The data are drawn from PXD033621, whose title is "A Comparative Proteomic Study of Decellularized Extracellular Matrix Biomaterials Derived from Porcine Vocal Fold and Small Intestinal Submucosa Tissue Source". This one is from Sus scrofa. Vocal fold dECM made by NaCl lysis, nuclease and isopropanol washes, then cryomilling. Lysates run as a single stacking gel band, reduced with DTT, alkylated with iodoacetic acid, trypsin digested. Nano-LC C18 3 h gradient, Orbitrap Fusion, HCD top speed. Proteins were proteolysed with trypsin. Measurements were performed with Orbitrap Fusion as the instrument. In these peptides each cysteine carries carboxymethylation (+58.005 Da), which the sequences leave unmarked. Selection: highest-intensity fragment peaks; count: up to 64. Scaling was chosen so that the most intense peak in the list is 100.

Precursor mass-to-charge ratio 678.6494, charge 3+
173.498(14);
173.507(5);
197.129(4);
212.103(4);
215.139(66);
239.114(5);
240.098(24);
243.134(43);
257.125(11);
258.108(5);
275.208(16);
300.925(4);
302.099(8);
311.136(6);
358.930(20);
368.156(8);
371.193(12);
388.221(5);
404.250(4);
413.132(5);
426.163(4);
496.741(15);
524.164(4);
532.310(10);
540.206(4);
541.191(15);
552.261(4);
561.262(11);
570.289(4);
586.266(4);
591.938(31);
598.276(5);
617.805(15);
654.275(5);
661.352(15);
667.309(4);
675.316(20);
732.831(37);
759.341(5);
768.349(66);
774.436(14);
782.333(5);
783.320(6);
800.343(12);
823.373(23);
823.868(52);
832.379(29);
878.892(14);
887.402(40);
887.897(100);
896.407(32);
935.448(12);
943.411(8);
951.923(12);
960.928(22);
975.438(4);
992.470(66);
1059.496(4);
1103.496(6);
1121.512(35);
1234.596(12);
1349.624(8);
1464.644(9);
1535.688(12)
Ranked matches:
  LEQQADDLEGCLEQEKK, confident
PTMs: only the fixed ones | Elemental formula: C83H136N22O35S | Precursor mass error: +0.2 ppm | Neutral mass: 2032.926 Da
Explained peaks: 215.139 = a2 | 240.098 = internal-EQ-H2O | 243.134 = b2 | 257.125 = internal-QQ | 258.108 = internal-EQ | 275.208 = y2 | 302.099 = internal-ADD | 371.193 = b3 | 404.250 = y3 | 496.741 = y8++ | 532.310 = y4 | 552.261 = y9-H2O++ | 561.262 = y9++ | 570.289 = b5 | 617.805 = y10++ | 661.352 = y5 | 667.309 = b6-H2O | 675.316 = y11++ | 732.831 = y12++ | 759.341 = y13-H2O++ | 768.349 = y13++ | 774.436 = y6 | 782.333 = b7-H2O | 783.320 = b7-NH3 | 800.343 = b7 | 823.373 = y14-H2O++ | 823.868 = y14-NH3++ | 832.379 = y14++ | 887.402 = y15-H2O++ | 887.897 = y15-NH3++ | 896.407 = y15++ | 935.448 = y7 | 951.923 = y16-H2O++ | 960.928 = y16++ | 975.438 = y8-NH3 | 992.470 = y8 | 1103.496 = y9-H2O | 1121.512 = y9 | 1234.596 = y10 | 1349.624 = y11 | 1464.644 = y12 | 1535.688 = y13